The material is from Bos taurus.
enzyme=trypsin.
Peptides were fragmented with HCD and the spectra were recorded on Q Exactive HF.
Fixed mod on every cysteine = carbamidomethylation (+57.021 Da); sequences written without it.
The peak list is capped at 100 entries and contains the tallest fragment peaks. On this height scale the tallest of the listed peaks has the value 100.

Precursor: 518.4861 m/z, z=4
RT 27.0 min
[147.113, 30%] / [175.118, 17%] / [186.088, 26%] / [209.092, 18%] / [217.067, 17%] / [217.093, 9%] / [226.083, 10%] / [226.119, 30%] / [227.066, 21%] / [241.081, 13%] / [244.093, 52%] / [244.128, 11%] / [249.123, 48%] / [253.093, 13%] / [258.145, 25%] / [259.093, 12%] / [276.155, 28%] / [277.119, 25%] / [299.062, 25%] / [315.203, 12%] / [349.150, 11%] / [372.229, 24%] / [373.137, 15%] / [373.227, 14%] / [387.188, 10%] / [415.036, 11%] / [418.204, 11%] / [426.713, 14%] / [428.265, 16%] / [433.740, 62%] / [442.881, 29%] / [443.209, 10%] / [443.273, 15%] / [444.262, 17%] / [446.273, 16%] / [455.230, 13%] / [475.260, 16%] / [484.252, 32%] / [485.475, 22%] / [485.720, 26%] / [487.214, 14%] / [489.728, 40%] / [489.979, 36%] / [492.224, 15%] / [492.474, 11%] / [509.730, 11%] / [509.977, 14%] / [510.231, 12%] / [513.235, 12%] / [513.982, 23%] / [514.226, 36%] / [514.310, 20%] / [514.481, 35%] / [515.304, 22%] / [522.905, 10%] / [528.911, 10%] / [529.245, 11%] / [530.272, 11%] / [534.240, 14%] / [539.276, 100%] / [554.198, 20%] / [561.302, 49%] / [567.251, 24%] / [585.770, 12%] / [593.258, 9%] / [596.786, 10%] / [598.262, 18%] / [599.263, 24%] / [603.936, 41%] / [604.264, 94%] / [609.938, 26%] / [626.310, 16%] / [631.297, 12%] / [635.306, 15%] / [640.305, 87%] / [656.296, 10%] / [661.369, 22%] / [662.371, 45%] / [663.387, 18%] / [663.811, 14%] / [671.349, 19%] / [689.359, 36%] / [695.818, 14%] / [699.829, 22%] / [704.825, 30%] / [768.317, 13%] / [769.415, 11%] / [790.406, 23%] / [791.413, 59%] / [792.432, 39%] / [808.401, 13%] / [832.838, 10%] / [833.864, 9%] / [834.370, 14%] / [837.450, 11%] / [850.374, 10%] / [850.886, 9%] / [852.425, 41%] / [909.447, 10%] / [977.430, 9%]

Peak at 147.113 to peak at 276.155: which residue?
The step is 129.042; glutamate (E) has residue mass 129.043 and matches it.

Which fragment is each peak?
147.113 [y1+] | 276.155 [y2+] | 534.240 [y4+] | 663.811 [y10++] | 442.881 [y10+++] | 528.911 [y12+++] | 850.374 [y13++] | 567.251 [y13+++] | 609.938 [y14+++] | 489.728 [y15++++] | 244.128 [b2+] | 487.214 [b4+] | 640.305 [b10++] | 704.825 [b11++] | 513.235 [b12+++] | 833.864 [b13++] | 599.263 [b14+++] | 258.145 [y2-H2O+] | 387.188 [y3-H2O+] | 226.119 [b2-H2O+] | 631.297 [b10-H2O++] | 695.818 [b11-H2O++] | 513.982 [precursor-H2O++++] | 514.226 [precursor-NH3++++] | 373.137 [internal QDE] | 489.979 [y15++++ 13C] | 514.481 [precursor-NH3++++ 13C] | 529.245 [y12+++ 13C] | 834.370 [b13++ 13C]

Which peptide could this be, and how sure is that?
DKQDEEQRLHEEEEEK
Posterior probability: 0.99
Likely also present: FESDPATHNEPGVR [z=3] - 175.118 [y1+] | 277.119 [b2+] | 428.265 [y4+] | 671.349 [y6+] | 808.401 [y7+] | 909.447 [y8+]